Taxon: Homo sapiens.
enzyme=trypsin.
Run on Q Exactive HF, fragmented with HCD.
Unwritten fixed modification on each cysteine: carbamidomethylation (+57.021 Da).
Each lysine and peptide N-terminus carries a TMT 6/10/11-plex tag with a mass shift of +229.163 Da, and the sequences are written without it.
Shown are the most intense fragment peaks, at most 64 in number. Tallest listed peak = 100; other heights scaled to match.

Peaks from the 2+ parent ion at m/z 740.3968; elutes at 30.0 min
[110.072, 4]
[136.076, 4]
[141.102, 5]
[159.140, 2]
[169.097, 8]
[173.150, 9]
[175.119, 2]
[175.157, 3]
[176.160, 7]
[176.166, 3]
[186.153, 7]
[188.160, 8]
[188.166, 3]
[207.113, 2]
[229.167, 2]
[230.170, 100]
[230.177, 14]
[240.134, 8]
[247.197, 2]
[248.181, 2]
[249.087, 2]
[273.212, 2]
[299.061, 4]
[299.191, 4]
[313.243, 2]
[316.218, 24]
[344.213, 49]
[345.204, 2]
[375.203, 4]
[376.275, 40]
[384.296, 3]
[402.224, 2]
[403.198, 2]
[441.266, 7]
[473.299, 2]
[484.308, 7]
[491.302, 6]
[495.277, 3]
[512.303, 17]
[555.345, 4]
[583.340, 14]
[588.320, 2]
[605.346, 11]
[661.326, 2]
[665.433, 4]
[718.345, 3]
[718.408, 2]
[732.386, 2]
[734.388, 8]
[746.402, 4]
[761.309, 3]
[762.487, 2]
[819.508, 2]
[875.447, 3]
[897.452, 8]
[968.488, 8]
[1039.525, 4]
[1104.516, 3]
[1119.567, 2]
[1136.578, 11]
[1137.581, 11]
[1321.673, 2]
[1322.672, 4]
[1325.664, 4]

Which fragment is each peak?
230.170 (intact tag), 344.213 (b1), 376.275 (y1), 316.218 (a1), 512.303 (b3), 583.340 (b4), 1137.581 (y8 M+1), 605.346 (y3), 1136.578 (y8), 897.452 (y5), 240.134 (PAA internal), 968.488 (y6), 169.097 (PA internal), 734.388 (y4), 441.266 (b2), 484.308 (a3), 491.302 (y2), 141.102 (PA-CO internal), 136.076 (Y immonium), 746.402 (b5), 555.345 (a4), 1039.525 (y7), 875.447 (b6), 1104.516 (b8), 495.277 (b3-NH3), 403.198 (PAAY internal), 718.408 (a5), 588.320 (y3-NH3)

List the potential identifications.
NPAAYENDK
Posterior probability: 99%
Other candidates: none in contention

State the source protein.
Cytochrome b-c1 complex subunit 8 (UQCRQ, O14949), residues 74 to 82.